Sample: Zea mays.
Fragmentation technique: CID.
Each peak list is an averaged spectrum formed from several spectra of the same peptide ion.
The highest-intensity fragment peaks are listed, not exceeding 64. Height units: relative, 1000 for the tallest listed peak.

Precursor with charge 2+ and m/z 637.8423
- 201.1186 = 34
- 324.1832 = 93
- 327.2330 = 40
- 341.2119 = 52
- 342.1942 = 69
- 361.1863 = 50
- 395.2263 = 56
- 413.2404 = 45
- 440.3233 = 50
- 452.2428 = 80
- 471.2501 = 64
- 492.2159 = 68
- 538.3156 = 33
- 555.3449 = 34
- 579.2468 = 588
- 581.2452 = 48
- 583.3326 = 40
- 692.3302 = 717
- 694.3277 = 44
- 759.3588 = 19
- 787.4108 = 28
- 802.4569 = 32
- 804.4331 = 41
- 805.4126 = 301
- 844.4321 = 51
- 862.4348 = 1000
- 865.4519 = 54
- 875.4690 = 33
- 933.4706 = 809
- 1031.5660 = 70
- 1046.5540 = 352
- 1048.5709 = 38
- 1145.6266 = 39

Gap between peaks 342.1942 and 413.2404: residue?
Gap 71.0462: alanine (A), residue mass 71.0371.

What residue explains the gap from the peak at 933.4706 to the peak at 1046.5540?
Gap of 113.0834 observed, consistent with residue mass 113.0841 for leucine or isoleucine (L/I).

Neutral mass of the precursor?
It comes to 1273.670 Da, via (m/z − 1.00728) × 2.

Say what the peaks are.
492.2159 y4, 579.2468 y5, 692.3302 y6, 805.4126 y7, 862.4348 y8, 933.4706 y9, 1046.5540 y10, 1145.6266 y11, 342.1942 b3, 413.2404 b4, 583.3326 b6, 787.4108 y7-H2O, 844.4321 y8-H2O, 324.1832 b3-H2O, 395.2263 b4-H2O, 452.2428 b5-H2O, 201.1186 a2, 555.3449 a6, 341.2119 int VLAG

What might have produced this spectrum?
EVLAGLLSMADR (near certain)

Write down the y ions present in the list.
y4, y5, y6, y7, y8, y9, y10 and y11.